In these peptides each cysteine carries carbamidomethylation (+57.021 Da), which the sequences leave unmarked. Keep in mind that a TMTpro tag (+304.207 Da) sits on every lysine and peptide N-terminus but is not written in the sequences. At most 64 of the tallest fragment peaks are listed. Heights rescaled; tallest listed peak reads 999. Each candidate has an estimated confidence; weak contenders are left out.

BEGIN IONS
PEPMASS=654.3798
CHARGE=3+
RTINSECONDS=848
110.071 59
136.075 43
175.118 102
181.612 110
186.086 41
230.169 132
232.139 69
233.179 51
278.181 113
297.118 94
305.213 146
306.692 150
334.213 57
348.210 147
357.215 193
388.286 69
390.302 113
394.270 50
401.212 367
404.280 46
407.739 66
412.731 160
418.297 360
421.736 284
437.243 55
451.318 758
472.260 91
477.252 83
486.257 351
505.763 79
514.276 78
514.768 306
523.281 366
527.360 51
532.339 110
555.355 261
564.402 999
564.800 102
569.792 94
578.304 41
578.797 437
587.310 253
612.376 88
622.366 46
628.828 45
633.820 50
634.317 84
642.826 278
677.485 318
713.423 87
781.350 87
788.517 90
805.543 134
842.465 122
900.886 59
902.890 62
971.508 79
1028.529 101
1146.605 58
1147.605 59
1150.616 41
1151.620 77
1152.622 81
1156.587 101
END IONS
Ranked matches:
1. IHGTEEGQQILK | 99%
Modified residues: only the fixed ones | Molecular formula: C74[13C]14H147N19[15N]4O26 | Precursor error: -3.2 ppm | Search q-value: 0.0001 | Order taken from the database: none
Peak annotations: y2 = 564.402, y1 = 451.318, b8++ = 578.797, b1 = 418.297, b6++ = 486.257, y3 = 677.485, b7++ = 514.768, b5++ = 421.736, b9++ = 642.826, b2 = 555.355, b4++ = 357.215, b5-H2O++ = 412.731, b3++ = 306.692, b4-H2O++ = 348.210, whole tag = 305.213, y4 = 805.543, b5 = 842.465, a1 = 390.302, b2++ = 278.181, b7 = 1028.529, b8 = 1156.587, b8-H2O++ = 569.792, y4-NH3 = 788.517, b3 = 612.376, b4 = 713.423, b9-NH3++ = 634.317, b6-H2O++ = 477.252, b6 = 971.508, b7-H2O++ = 505.763, imm. H = 110.071, a2 = 527.360, b9-H2O++ = 633.820, internal-GQ = 186.086

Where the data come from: The sample material stems from Homo sapiens. Conditions of this sample: material: Merkel cell carcinoma cells. The enzyme used for digestion was trypsin. Mass spectrometer: Orbitrap Eclipse. Fragmentation method: HCD.